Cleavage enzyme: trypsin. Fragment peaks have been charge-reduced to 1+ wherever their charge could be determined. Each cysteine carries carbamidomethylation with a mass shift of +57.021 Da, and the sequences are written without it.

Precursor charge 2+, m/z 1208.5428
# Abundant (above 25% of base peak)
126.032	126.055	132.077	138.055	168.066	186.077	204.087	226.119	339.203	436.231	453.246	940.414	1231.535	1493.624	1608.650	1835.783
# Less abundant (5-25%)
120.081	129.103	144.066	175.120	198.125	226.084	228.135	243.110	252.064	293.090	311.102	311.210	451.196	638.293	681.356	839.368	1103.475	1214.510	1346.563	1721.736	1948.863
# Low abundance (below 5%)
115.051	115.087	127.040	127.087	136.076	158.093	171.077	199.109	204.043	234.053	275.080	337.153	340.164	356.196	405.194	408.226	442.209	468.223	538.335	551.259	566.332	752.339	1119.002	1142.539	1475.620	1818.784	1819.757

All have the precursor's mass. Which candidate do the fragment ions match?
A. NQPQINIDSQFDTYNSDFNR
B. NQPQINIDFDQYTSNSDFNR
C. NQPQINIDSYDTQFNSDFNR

Candidate B. Matched b and y fragment ions: 13 for A, 18 for B and 13 for C.

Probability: 99%
Peak assignments: imm F at 120.08, imm Y at 136.08, y1-NH3 at 158.09, y1 at 175.12, QP-CO internal at 198.13, b2-NH3 at 226.08, QP internal at 226.12, IN internal at 228.14, b2 at 243.11, PQI internal at 339.20, b3 at 340.16, QIN internal at 356.20, y3 at 436.23, b4-NH3 at 451.20, PQIN internal at 453.25, b4 at 468.22, y4 at 551.26, PQINI internal at 566.33, y5 at 638.29, PQINID internal at 681.36, y6 at 752.34, y7 at 839.37, y8 at 940.41, y9 at 1103.48, y19-H2O++ at 1142.54, y10-NH3 at 1214.51, y10 at 1231.54, y11 at 1346.56, y12-H2O at 1475.62, y12 at 1493.62, y13 at 1608.65, y14 at 1721.74, y15-NH3 at 1818.78, y15 at 1835.78, y16 at 1948.86